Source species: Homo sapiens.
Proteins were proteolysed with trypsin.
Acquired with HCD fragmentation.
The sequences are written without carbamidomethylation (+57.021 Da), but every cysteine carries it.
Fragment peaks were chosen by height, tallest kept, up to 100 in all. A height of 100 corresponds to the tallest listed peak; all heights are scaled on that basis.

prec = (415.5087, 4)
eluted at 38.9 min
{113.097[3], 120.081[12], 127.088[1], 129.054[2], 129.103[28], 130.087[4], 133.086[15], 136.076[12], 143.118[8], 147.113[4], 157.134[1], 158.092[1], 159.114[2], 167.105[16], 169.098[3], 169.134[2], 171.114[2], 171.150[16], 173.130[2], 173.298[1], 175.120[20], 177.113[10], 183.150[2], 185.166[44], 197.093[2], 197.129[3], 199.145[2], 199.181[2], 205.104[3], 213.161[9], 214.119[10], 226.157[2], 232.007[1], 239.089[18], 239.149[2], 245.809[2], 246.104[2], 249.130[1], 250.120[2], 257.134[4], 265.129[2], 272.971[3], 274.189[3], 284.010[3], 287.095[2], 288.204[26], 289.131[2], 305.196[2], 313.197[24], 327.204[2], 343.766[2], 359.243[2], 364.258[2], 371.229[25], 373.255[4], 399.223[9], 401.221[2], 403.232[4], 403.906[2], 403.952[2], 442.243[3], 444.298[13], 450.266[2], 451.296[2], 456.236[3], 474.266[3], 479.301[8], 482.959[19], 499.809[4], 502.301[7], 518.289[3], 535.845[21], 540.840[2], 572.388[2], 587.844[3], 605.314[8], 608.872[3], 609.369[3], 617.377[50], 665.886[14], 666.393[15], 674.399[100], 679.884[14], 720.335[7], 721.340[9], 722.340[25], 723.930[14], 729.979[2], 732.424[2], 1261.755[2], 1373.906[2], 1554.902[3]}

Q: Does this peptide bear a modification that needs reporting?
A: No, there is none to report.

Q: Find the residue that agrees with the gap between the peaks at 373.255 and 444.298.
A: The interval measures 71.043 and matches alanine (A), residue mass 71.037.

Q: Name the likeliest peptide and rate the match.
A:
#1 LVVNYLRTQKAVVR, 0.99

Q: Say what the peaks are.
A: 136.076 imm. Y, 143.118 int. AV-CO, 158.092 y(1)-NH3, 171.114 int. AV, 171.150 int. VV-CO, 175.120 y(1), 185.166 a(2), 199.145 int. VV, 213.161 b(2), 214.119 int. VN, 274.189 y(2), 373.255 y(3), 444.298 y(4), 479.301 y(8)++, 482.959 y(12)+++, 535.845 y(9)++, 572.388 y(5), 608.872 y(10)-NH3++, 609.369 y(10)-NH3++ iso1, 617.377 y(10)++, 665.886 y(11)-NH3++, 666.393 y(11)-NH3++ iso1, 674.399 y(11)++, 723.930 y(12)++

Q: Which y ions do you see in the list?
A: y1, y2, y3, y4, y5, y8, y9, y10, y11 and y12.

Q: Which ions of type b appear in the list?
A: b2.